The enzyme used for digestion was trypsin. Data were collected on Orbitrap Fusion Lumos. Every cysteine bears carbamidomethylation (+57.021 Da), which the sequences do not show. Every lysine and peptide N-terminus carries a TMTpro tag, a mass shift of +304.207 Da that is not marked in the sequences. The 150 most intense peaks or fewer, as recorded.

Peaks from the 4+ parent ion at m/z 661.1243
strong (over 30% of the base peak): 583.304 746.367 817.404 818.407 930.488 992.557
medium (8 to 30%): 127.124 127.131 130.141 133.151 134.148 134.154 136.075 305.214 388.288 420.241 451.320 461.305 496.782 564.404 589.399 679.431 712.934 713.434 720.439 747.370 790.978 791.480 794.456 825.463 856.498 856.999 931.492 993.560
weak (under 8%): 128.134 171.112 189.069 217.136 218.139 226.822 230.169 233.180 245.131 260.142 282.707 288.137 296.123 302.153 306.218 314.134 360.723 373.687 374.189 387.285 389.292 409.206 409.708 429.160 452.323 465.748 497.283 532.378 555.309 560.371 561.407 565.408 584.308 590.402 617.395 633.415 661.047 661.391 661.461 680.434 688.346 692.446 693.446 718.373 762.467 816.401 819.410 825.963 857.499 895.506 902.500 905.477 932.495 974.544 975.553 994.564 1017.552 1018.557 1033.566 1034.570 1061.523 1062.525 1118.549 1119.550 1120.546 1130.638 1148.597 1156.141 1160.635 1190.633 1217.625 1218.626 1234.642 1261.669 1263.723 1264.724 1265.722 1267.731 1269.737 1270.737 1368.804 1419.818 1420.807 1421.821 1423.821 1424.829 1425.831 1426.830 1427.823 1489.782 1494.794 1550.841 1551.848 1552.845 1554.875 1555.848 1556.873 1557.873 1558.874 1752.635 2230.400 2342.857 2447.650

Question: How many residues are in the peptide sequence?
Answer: 15 residues long.

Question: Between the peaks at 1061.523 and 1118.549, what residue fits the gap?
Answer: Subtraction gives 57.026, which matches the residue mass of glycine (G) (57.021).

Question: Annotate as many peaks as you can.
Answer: y1 +K at 451.32, y2 +L at 564.40, y2++ at 282.71, y3 +D at 679.43, y4 +D at 794.46, y5 +T at 895.51, y6 +P at 992.56, y6++ at 496.78, y7++ +K at 712.93, y8++ +V at 762.47, y9++ +G at 790.98, y10++ +M at 856.50, b1 +D at 420.24, b2 +Y at 583.30, b3 +Y at 746.37, b4 +A at 817.40, b5 +I at 930.49, b6 +M at 1061.52, b7 +G at 1118.55, b8 +V at 1217.63, b9++ +K at 825.46, y6-H2O at 974.54, a2 at 555.31, a3 at 718.37, a5 at 902.50, internal-MG at 189.07, internal-IM-CO at 217.14, internal-IM at 245.13, internal-MGV at 288.14, internal-PTD-H2O at 296.12, internal-IMG at 302.15, internal-PTD at 314.13, internal-PTDD at 429.16, internal-VK at 532.38, internal-GVK at 589.40, internal-MGVK at 720.44, Y immonium at 136.08, cleaved tag at 305.21, tag reporter at 127.12, tag reporter at 127.13, tag reporter at 128.13, tag reporter at 130.14, tag reporter at 133.15, tag reporter at 134.15, tag reporter at 134.15, internal-IM-CO 13C at 218.14, cleaved tag 13C at 306.22, y1 13C at 452.32, y6++ 13C at 497.28, y2 13C at 565.41, b2 13C at 584.31, internal-GVK 13C at 590.40, y3 13C at 680.43, y7++ 13C at 713.43, b3 13C at 747.37, y9++ 13C at 791.48, b4 13C at 818.41, b4 13C2 at 819.41, b9++ 13C at 825.96, y10++ 13C at 857.00, y10++ 13C2 at 857.50, b5 13C at 931.49, b5 13C2 at 932.50, y6-H2O 13C at 975.55, y6 13C at 993.56, y6 13C2 at 994.56, b6 13C at 1062.53, b7 13C at 1119.55, b7 13C2 at 1120.55, b8 13C at 1218.63

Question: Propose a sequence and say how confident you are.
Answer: DYYAIMGVKPTDDLK, 0.99

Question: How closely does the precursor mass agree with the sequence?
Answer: The calculated value is m/z 661.1236, and the resulting error is +1.0 ppm.

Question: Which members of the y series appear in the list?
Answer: y1, y2, y3, y4, y5, y6, y7, y8, y9 and y10.

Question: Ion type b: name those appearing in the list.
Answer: b1, b2, b3, b4, b5, b6, b7, b8 and b9.